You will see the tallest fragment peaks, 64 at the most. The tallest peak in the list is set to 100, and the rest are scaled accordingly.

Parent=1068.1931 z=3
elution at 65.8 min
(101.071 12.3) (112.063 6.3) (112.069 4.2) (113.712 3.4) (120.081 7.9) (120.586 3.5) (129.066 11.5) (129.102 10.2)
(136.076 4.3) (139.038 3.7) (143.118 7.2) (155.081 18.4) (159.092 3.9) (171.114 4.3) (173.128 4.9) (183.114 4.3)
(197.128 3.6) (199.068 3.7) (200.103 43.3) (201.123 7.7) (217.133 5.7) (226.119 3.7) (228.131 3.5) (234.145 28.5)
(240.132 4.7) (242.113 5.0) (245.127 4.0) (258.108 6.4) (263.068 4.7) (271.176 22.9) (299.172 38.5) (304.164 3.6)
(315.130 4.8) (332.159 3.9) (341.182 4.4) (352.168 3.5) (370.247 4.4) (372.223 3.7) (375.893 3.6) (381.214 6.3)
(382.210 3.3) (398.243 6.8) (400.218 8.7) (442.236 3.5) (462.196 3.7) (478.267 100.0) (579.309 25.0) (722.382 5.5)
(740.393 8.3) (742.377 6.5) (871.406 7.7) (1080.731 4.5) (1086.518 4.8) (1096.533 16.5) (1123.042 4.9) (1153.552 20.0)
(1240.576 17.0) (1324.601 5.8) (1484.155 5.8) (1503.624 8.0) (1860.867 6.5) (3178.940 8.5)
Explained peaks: 234.145 (y2), 381.214 (y3), 478.267 (y4), 579.309 (y5), 742.377 (y6), 1096.533 (y10), 1153.552 (y11), 1240.576 (y12), 129.066 (b2), 200.103 (b3), 299.172 (b4), 398.243 (b5), 129.102 (y1-H2O), 740.393 (b9-H2O), 101.071 (a2), 271.176 (a4), 370.247 (a5), 143.118 (int(AV-CO)), 155.081 (int(GP)), 171.114 (int(AV)), 173.128 (int(VT-CO)), 183.114 (int(VT-H2O)), 201.123 (int(VT)), 217.133 (int(PF-CO)), 226.119 (int(PGA)), 242.113 (int(SGP)), 245.127 (int(PF)), 258.108 (int(QE)), 263.068 (int(DM[Oxidation])), 304.164 (int(VGF)), 315.130 (int(QEG)), 332.159 (int(PFS)), 462.196 (int(GFQE)), 120.081 (imm F), 136.076 (imm Y)
Call: GAAVVTTGTVVGFQEGIIDM[Oxidation]SGPGAEYTPFSK, 90%
Mods: oxidation on M20
Molecular formula: C142H220N34O48S
Precursor mass error: +1.1 ppm
Explained intensity: 78%
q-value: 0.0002
From protein: Glycine reductase complex proprotein GrdE2 (grdE-2, S6A1E5)
Position in protein: 88-119
Precursor neutral mass: 3201.557 Da
Residues whose order the peaks leave open: G1-A2, T6-M20, P23-E26, S31-K32

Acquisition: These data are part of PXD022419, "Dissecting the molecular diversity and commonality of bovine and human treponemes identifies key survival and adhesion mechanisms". Sample details: organism: Treponema pedis; material: cell pellet. The enzyme used for digestion was trypsin. Recorded on Q Exactive.